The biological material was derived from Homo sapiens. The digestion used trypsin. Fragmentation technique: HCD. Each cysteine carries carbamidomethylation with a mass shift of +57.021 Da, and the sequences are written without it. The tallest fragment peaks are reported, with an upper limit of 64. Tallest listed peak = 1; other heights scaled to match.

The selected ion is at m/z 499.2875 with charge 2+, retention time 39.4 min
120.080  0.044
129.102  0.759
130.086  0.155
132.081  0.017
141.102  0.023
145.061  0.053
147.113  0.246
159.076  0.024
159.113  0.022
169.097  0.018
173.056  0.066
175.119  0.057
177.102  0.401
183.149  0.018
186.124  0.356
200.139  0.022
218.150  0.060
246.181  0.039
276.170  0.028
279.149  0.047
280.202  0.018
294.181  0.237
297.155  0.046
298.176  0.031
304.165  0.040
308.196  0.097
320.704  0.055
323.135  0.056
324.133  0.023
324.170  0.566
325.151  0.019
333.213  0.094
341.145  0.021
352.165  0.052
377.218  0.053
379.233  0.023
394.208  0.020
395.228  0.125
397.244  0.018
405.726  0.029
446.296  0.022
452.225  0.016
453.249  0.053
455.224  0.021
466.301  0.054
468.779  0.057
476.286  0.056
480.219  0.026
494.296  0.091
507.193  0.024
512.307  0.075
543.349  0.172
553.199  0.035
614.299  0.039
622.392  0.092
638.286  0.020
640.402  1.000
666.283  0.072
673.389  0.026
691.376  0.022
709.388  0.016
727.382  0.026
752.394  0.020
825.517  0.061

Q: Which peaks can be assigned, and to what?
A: 147.11 y1 | 246.18 y2 | 333.21 y3 | 446.30 y4 | 543.35 y5 | 640.40 y6 | 320.70 y6(2+) | 825.52 y8 | 173.06 b1 | 455.22 b4 | 752.39 b7 | 129.10 y1-18 | 130.09 y1-17 | 622.39 y6-18 | 341.15 b3-17 | 145.06 a1 | 298.18 int(PIS) | 308.20 int(PPI) | 395.23 int(PPIS) | 397.24 int(PISV) | 494.30 int(PPISV)

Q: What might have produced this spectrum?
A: [Carbamyl]-EGKPPISVK
Reliability: 99%
Lower-ranked matches: none

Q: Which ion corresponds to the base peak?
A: For m/z 640.402, the assignment is y6: the last 6 residues (PPISVK), charge 1+.

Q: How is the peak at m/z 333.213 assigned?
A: Peak m/z 333.213 -> y3: the last 3 residues (SVK), charge 1+.

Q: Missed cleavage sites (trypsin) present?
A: None.

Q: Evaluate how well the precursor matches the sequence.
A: The calculated m/z is 499.2875, so the error is +0.1 ppm.